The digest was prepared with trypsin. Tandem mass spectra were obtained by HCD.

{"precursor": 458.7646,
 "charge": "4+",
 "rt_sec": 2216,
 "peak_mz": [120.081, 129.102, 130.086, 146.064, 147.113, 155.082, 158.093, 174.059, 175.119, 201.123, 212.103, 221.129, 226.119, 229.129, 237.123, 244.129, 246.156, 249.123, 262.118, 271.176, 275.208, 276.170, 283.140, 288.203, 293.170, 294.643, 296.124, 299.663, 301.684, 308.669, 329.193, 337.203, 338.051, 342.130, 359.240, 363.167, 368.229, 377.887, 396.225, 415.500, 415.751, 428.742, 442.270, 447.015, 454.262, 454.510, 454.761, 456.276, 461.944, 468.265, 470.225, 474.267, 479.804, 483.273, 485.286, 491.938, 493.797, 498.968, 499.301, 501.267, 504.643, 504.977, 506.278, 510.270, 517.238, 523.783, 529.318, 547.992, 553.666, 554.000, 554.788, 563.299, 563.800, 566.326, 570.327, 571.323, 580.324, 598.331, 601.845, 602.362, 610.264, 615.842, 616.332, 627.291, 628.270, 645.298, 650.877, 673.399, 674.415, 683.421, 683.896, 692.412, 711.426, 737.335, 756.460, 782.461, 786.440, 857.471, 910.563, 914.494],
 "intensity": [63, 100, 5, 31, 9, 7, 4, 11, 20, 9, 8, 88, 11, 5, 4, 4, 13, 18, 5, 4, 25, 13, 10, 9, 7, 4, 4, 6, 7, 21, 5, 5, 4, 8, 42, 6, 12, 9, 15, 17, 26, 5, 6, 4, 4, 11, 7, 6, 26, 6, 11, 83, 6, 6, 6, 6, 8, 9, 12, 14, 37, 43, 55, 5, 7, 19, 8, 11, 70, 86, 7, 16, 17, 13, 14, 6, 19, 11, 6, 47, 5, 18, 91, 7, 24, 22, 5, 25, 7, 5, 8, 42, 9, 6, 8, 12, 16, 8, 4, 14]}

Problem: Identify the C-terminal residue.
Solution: Arginine, symbol R.

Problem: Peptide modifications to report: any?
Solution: Yes. To be listed: acetylation on the N-terminus.

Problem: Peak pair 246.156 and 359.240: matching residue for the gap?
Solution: The residue mass of leucine or isoleucine (L/I) is 113.084, which matches the gap of 113.084.

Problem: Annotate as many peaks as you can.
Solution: 175.119 [y1]; 246.156 [y2]; 359.240 [y3]; 474.267 [y4]; 602.362 [y5]; 301.684 [y5++]; 673.399 [y6]; 337.203 [y6++]; 692.412 [y13++]; 461.944 [y13+++]; 756.460 [y14++]; 504.643 [y14+++]; 553.666 [y15+++]; 415.500 [y15++++]; 174.059 [b1]; 523.783 [b9++]; 580.324 [b10++]; 615.842 [b11++]; 491.938 [b13+++]; 158.093 [y1-NH3]; 229.129 [y2-NH3]; 293.170 [y5-NH3++]; 683.896 [y13-NH3++]; 616.332 [b5-H2O]; 308.669 [b5-H2O++]; 571.323 [b10-H2O++]; 146.064 [a1]; 454.262 [parent-H2O++++]; 454.510 [parent-NH3++++]; 244.129 [int KD]; 276.170 [int FK]; 120.081 [imm(F)]; 415.751 [y15++++ isotope]; 454.761 [parent-NH3++++ isotope]; 504.977 [y14+++ isotope]; 554.000 [y15+++ isotope]

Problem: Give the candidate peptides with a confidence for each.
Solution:
1. [+42.0106]-MFKGKRGAQLAKDIAR, probability 0.99